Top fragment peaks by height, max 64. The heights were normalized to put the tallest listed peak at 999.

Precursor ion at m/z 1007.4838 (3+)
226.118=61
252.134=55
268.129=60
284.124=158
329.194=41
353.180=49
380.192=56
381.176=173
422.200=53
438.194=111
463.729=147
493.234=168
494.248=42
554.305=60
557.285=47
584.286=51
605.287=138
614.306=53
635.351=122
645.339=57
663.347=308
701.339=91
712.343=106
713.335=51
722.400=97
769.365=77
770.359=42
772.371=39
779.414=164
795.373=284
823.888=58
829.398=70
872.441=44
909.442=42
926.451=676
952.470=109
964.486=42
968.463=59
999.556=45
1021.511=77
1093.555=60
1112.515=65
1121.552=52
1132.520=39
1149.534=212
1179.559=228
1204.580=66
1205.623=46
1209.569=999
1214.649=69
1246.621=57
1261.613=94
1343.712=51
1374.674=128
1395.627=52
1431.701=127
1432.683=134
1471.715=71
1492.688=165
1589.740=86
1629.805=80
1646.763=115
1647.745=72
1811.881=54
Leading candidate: GLP[+15.9949]GPPGAPGPQGFQGPPGEPGEPGASGPMGPR
Confidence: speculative, 20%
Runners-up: GLPGPP[+15.9949]GAPGPQGFQGPPGEPGEPGASGPMGPR [speculative, 20%]
The peaks do not settle the modification site.
Observed mass: 3019.430 Da
Identified fragments (first sequence): 329.194 y3+; 557.285 y5+; 614.306 y6+; 701.339 y7+; 772.371 y8+; 829.398 y9+; 926.451 y10+; 463.729 y10++; 1112.515 y12+; 1209.569 y13+; 605.287 y13++; 1395.627 y15+; 1492.688 y16+; 1589.740 y17+; 795.373 y17++; 1646.763 y18+; 823.888 y18++; 1179.559 y25++; 663.347 b8+; 1246.621 b14+; 1374.674 b15+; 1431.701 b16+; 1811.881 b20+; 645.339 b8-H2O+; 635.351 a8+; 226.118 internal PQ; 252.134 internal GPP; 268.129 internal P[+15.9949]GP; 284.124 internal PGE; 380.192 internal PGPQ; 381.176 internal PPGE; 422.200 internal P[+15.9949]GPPG; 584.286 internal PGPQGF

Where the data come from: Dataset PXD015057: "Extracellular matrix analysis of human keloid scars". Sampled organism(s): Homo sapiens. Sample conditions: material: dermis (de-epithelialized skin); extract: 4 M guanidine hydrochloride (integral ECM fraction). The protease used was trypsin. Instrument: Q Exactive.